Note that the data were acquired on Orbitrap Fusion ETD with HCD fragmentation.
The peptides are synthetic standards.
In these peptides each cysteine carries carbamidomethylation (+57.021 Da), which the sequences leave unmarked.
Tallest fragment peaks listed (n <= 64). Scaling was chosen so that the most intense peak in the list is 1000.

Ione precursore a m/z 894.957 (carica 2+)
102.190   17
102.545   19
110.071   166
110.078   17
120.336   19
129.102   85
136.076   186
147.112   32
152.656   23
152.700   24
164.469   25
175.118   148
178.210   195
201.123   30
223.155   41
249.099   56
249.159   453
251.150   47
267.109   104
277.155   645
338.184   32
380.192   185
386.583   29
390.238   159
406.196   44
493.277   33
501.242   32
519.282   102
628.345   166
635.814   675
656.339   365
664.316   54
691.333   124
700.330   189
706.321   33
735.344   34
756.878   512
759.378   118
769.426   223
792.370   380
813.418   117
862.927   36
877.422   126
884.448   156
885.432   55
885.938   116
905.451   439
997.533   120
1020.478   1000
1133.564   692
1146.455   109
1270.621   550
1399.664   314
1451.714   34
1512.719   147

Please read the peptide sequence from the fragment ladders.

For precursor m/z 894.957 and charge 2+: neutral mass 1787.899 Da.

y series, C-terminal end first, starting from the mass of water plus a proton (19.018):
y1 175.118: +156.100 = R
y2 338.184: +163.066 = Y
y3 501.242: +163.058 = Y
y4 664.316: +163.074 = Y
y5 735.344: +71.028 = A
y6 792.370: +57.026 = G
y7 905.451: +113.081 = L/I
y8 1020.478: +115.027 = D
y9 1133.564: +113.086 = L/I
y10 1270.621: +137.057 = H
y11 1399.664: +129.043 = E
From: last y ion; to: whole peptide (MH+); difference: 389.24 = a gap, left open

Series: b; read from: N-terminus; start: a proton (1.007):
b2 277.155: +276.148 = maybe L/I + Y; order not shown
b3 390.238: +113.083 = L/I
b4 519.282: +129.044 = E
b5 656.339: +137.057 = H
b6 769.426: +113.087 = L/I
b7 884.448: +115.022 = D
b8 997.533: +113.085 = L/I
b? 1451.714: +454.181 = a gap, left open
MH+ - H2O - last b ion: 319.18 = maybe R + Y; order not shown

What the steps support is [276.148]LEHLDLGAYYYR; they leave the rest open. Mass does not tell L from I, so L stands for either.

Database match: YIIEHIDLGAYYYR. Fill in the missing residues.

276.148 Da is YI, whose residues add up to 276.147.
The peptide's calculated mass is 1787.888 Da.

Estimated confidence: 0.99
Explained peaks:
y1 +R: 175.12
y2 +Y: 338.18
y3 +Y: 501.24
y4 +Y: 664.32
y5 +A: 735.34
y6 +G: 792.37
y7 +L: 905.45
y8 +D: 1020.48
y9 +I: 1133.56
y10 +H: 1270.62
y10(2+): 635.81
y11 +E: 1399.66
y11(2+): 700.33
y12(2+) +I: 756.88
y13(2+) +I: 813.42
b2 +YI: 277.16
b3 +I: 390.24
b4 +E: 519.28
b5 +H: 656.34
b6 +I: 769.43
b7 +D: 884.45
b8 +L: 997.53
b12: 1451.71
y11-18(2+): 691.33
a2: 249.16
a5: 628.35
parent-18(2+): 885.94
internal HI-28: 223.16
internal EH-18: 249.10
internal HI: 251.15
internal EH: 267.11
internal IEH: 380.19
internal IIEH: 493.28
Imm-H: 110.07
Imm-Y: 136.08